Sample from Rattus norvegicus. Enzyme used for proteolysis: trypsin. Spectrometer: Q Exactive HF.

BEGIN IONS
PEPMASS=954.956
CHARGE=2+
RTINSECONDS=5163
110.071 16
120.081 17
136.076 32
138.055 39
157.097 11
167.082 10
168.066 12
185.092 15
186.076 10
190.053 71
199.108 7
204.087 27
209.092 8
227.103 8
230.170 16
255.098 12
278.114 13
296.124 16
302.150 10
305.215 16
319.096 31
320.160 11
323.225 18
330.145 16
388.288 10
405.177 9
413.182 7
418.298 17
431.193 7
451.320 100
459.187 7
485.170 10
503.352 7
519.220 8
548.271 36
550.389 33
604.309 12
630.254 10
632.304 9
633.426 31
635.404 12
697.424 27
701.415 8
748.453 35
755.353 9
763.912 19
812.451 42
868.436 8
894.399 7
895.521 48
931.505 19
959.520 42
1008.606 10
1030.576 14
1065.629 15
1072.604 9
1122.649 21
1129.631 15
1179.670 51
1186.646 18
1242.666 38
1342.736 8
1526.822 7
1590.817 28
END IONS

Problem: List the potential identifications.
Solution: [Acetyl]-M[Oxidation]EPSYGGGLFDM[Oxidation]VK[TMTpro]
Certainty: 0.99

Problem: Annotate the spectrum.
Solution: y1 at 451.32, y2 at 550.39, y3 at 697.42, y4 at 812.45, y5 at 959.52, y6 at 1072.60, y7 at 1129.63, y8 at 1186.65, y12 at 1590.82, b1 at 190.05, b2 at 319.10, y3-CH4SO at 633.43, y4-CH4SO at 748.45, y5-CH4SO at 895.52, y6-CH4SO at 1008.61, y7-CH4SO at 1065.63, y8-CH4SO at 1122.65, y9-CH4SO at 1179.67, y10-CH4SO at 1342.74, y12-CH4SO at 1526.82, b2-CH4SO at 255.10, b4-H2O at 485.17, int. YGG at 278.11, int. PSYG at 405.18, int. PSYGGG at 519.22, imm. F at 120.08, imm. Y at 136.08, whole tag at 305.22

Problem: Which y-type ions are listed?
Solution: y1, y2, y3, y4, y5, y6, y7, y8 and y12.

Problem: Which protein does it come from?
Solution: Auxilin (Dnajc6, A0A8I6AMT9), residues 69 to 82.

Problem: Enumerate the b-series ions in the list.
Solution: b1 and b2.

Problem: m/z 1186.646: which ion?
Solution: The signal at m/z 1186.646 corresponds to y8, namely the last 8 residues (GGLFDMVK), charge 1+.